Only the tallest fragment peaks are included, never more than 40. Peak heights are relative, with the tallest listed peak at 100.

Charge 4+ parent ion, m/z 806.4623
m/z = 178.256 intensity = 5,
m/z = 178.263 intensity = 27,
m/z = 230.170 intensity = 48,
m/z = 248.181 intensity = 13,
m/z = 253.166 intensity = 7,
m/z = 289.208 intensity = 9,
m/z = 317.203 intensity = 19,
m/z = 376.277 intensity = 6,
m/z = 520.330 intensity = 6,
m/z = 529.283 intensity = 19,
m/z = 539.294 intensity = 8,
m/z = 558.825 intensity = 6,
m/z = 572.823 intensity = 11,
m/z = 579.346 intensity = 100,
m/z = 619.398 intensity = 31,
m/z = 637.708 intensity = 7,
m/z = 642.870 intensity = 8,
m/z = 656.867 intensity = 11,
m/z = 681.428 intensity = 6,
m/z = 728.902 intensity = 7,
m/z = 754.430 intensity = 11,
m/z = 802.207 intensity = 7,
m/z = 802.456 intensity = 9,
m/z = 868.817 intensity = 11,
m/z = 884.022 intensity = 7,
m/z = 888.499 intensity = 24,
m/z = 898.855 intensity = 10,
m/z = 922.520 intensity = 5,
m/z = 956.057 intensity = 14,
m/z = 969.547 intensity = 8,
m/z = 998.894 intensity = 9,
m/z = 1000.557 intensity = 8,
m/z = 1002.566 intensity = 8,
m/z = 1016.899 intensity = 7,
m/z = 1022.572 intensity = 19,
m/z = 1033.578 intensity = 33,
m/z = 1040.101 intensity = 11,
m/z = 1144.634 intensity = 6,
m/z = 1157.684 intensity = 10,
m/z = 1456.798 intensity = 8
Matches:
1. (tmt)-SPDGNK(tmt)SPAPK(tmt)PSDLRPGDVSGK(tmt)	fairly confident, 90%
PTMs: a TMT 6/10/11-plex tag on the N-terminus, a TMT 6/10/11-plex tag on K6, a TMT 6/10/11-plex tag on K11 and a TMT 6/10/11-plex tag on K23
Chemical formula: C129[13C]16H240N34[15N]4O43
Monoisotopic mass: 3221.8180 Da
Error: +0.7 ppm
Bonds covered: 10 of 22
Residues the ladder does not order: P2-D3, G4-S7, P8-A9, P10-K11, P12-D14, L15-R16, P17-D19, S21-G22
Explained peaks: 376.277 = y1+, 520.330 = y3+, 619.398 = y4+, 888.499 = y7+, 1157.684 = y9+, 579.346 = y9++, 1456.798 = y12+, 728.902 = y12++, 956.057 = y14++, 637.708 = y14+++, 1040.101 = y16++, 898.855 = y20+++, 969.547 = y22+++, 317.203 = b1+, 529.283 = b3+, 1144.634 = b7+, 572.823 = b7++, 656.867 = b9++, 884.022 = b11++, 1033.578 = b14++, 868.817 = b19+++, 289.208 = a1+, 802.207 = prec-NH3++++, 754.430 = PK(tmt)PSD internal, 230.170 = whole tag, 802.456 = prec-NH3++++ iso1

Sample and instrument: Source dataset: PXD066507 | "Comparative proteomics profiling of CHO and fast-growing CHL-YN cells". The material is from Cricetulus griseus. Recorded for this sample: tmt channels: CHO-K1-IgG cells, CHL-YN-IgG cells, lung tissue (triplicates); fraction: 12. Enzyme used for proteolysis: trypsin. The instrument in this experiment was Orbitrap Fusion Lumos; ions were fragmented by HCD.